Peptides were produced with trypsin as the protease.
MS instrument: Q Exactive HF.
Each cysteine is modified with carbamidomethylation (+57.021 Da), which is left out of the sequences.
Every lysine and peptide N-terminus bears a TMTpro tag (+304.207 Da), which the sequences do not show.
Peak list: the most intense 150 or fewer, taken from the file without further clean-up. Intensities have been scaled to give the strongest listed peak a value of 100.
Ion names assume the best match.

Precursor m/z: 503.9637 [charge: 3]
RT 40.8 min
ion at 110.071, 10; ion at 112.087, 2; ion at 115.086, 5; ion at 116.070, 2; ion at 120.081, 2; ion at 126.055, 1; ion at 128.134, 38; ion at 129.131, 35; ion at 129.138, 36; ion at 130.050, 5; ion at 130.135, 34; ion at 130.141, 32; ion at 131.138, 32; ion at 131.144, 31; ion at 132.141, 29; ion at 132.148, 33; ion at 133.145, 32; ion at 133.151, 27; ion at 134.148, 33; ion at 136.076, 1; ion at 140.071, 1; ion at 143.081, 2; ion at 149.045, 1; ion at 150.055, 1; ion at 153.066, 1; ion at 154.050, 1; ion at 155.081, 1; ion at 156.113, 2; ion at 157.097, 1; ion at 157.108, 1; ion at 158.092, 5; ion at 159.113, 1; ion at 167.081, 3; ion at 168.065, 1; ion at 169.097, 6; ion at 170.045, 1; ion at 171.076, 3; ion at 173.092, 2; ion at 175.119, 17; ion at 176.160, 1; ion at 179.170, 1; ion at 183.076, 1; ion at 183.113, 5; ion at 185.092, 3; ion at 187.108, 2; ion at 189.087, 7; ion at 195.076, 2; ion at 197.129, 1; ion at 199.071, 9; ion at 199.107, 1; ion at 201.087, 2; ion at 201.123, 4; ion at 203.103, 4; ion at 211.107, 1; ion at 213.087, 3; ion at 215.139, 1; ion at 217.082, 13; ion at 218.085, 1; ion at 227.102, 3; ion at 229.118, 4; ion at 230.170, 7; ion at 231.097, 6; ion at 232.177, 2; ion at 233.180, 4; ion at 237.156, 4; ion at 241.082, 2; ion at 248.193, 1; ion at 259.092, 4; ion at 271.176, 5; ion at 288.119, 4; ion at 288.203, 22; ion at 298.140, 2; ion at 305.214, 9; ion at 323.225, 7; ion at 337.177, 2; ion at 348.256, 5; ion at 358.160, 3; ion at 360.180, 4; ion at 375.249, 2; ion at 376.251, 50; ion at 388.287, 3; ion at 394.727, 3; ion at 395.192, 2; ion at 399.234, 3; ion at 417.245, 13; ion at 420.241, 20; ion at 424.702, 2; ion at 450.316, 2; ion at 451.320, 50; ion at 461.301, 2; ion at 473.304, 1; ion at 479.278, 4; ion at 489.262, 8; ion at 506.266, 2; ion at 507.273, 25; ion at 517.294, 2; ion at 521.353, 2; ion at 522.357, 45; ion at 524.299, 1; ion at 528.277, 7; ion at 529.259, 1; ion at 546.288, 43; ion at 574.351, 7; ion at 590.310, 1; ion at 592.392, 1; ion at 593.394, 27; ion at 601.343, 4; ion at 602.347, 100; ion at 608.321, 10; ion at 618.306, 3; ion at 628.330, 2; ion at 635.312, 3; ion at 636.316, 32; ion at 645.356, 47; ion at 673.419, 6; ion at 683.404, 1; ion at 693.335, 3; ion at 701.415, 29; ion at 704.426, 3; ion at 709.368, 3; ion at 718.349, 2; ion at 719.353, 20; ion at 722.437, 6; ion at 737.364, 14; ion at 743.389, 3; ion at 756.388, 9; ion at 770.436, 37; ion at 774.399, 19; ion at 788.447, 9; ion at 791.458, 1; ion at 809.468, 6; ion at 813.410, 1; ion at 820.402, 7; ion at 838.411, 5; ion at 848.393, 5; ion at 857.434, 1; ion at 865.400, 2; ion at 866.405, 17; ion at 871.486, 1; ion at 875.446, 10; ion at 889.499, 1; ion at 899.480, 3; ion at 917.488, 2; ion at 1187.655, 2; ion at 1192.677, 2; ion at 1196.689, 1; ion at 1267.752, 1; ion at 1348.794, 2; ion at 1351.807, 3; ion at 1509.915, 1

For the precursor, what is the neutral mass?
The value is 1508.869 Da, the product of (m/z − 1.00728) and 3.

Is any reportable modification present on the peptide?
Nope.

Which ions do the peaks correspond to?
reporter = 128.134 | reporter = 129.131 | reporter = 129.138 | reporter = 130.135 | reporter = 130.141 | reporter = 131.138 | reporter = 131.144 | reporter = 132.141 | reporter = 132.148 | reporter = 133.145 | reporter = 133.151 | reporter = 134.148 | internal-SEA = 288.119 | intact tag = 305.214 | a1 = 348.256 | b1 = 376.251 | y1 = 451.320 | b2 = 473.304 | y2 = 522.357 | a3 = 574.351 | y3 = 593.394 | b3 = 602.347 | a4 = 673.419 | b4-18 = 683.404 | b4 = 701.415 | y4-18 = 704.426 | y4 = 722.437 | b5-18 = 770.436 | b5 = 788.447 | y5-18 = 791.458 | y5 = 809.468 | a6 = 889.499 | b6-18 = 899.480 | b6 = 917.488

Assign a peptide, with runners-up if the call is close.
{"APEVSEAAK": "high, 99%"}